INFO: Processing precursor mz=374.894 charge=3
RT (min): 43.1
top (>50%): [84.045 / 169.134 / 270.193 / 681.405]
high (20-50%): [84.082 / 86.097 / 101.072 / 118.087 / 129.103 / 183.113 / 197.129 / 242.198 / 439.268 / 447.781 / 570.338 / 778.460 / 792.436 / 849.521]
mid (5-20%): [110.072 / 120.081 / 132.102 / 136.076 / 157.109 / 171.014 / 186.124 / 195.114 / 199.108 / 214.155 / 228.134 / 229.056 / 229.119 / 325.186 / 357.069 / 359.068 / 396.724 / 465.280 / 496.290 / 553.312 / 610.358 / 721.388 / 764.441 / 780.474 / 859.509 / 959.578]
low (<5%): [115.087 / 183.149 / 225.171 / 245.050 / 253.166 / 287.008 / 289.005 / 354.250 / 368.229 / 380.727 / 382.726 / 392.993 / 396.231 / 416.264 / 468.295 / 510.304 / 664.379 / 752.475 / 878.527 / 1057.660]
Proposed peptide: RLPEGKPVQV [high]
Mods: none
Elemental formula: C50H87N15O14
Calculated monoisotopic mass: 1121.6557 Da
Share of listed intensity explained: 50%
Bond coverage: 7 of 9
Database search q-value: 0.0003
Source protein: Rab11 family-interacting protein 5 (RAB11FIP5, Q9BXF6)
Residues: 427-436
Taxon: Homo sapiens
Neutral mass: 1121.660 Da
Order not fixed by the main ion series: R1-L2, P3-E4
Fragment matches: b2 (270.193), immonium E-H2O (84.045), b6 (681.405), y1 (118.087), immonium K-NH3 (84.082), b8 2+ (439.268), b7 (778.460), immonium L/I (86.097), a2 (242.198), immonium Q (101.072), y2-NH3 (229.119), b5 (553.312), b4 (496.290), y6-NH3 (610.358), internal PVQ (325.186), y2-H2O (228.134), b8-H2O (859.509), b6-NH3 (664.379), b2-NH3 (253.166), a4 (468.295), b7-H2O 2+ (380.727)

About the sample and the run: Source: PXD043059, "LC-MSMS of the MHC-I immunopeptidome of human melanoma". The biological material was derived from Homo sapiens. The peptides were analyzed without enzymatic digestion. The peptides were measured on orbitrap.